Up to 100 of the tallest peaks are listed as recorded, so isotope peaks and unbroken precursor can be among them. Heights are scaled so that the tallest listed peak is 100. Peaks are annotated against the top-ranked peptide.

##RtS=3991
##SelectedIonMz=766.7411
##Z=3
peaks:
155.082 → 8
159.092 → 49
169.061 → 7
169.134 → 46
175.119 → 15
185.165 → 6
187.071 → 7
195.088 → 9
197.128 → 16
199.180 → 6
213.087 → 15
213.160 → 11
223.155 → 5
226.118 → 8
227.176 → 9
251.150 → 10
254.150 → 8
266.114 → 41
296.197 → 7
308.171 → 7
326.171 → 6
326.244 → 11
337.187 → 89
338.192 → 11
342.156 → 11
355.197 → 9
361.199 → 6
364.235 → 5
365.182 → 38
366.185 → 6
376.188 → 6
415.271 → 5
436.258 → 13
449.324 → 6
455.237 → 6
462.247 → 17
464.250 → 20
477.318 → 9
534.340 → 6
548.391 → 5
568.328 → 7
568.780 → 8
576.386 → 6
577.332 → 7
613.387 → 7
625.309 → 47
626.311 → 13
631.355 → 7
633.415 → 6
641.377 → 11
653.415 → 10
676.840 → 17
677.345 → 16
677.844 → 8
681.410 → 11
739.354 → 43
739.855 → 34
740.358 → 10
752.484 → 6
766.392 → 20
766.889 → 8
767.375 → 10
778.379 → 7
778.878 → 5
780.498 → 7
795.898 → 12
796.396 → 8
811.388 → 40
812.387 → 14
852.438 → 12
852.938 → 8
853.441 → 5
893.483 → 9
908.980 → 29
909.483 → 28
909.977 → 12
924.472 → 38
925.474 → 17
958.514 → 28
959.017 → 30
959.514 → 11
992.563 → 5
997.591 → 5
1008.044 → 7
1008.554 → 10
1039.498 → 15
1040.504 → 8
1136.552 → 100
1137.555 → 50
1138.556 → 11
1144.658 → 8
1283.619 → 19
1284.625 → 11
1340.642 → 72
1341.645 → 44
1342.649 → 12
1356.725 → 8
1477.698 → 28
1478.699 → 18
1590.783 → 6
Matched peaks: 155.082 is int(GP); 159.092 is imm(W); 169.061 is b2-H2O; 169.134 is int(PV-CO); 175.119 is y1; 185.165 is int(VL-CO); 187.071 is b2; 195.088 is int(HG); 197.128 is int(PV); 199.180 is int(LL-CO); 213.087 is int(PD); 213.160 is int(VL); 223.155 is int(LH-CO); 227.176 is int(LL); 251.150 is int(LH); 254.150 is int(GPV); 266.114 is b3-H2O; 296.197 is int(PVV); 308.171 is int(LHG); 326.171 is int(PDL); 326.244 is int(VLL); 342.156 is int(HGF); 361.199 is y2; 364.235 is int(LLH); 365.182 is b4-H2O; 366.185 is b4-H2O 13C; 455.237 is int(LHGF); 462.247 is y3; 464.250 is b5-H2O; 477.318 is int(LLLH); 568.780 is y8 2+; 577.332 is b6-H2O; 625.309 is y4; 626.311 is y4 13C; 739.354 is y11 2+; 739.855 is y11 2+ 13C; 740.358 is y11 2+ 13C2; 795.898 is y12 2+; 796.396 is y12 2+ 13C; 811.388 is y5; 812.387 is y5 13C; 852.438 is y13 2+; 852.938 is y13 2+ 13C; 853.441 is y13 2+ 13C2; 908.980 is y14 2+; 909.483 is y14 2+ 13C; 909.977 is y14 2+ 13C2; 924.472 is y6; 925.474 is y6 13C; 958.514 is y15 2+; 959.017 is y15 2+ 13C; 959.514 is y15 2+ 13C2; 997.591 is b10-H2O; 1008.044 is y16 2+; 1008.554 is y16 2+ 13C; 1039.498 is y7; 1040.504 is y7 13C; 1136.552 is y8; 1137.555 is y8 13C; 1138.556 is y8 13C2; 1144.658 is b11-H2O; 1283.619 is y9; 1284.625 is y9 13C; 1340.642 is y10; 1341.645 is y10 13C; 1342.649 is y10 13C2; 1356.725 is b13-H2O; 1477.698 is y11; 1478.699 is y11 13C; 1590.783 is y12
Peptide candidates:
1. EGPVVLLLHGFPDLWYTWR [99%]
Explained intensity: 79%; Cleavages seen: 17 of 18; Measured neutral mass: 2297.201 Da; Residues the ladder does not order: E1-G2

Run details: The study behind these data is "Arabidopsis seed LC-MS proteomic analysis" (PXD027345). The sample analysed here came from Arabidopsis thaliana. The protease here was trypsin. Fragmentation by HCD; spectra measured on Q Exactive HF.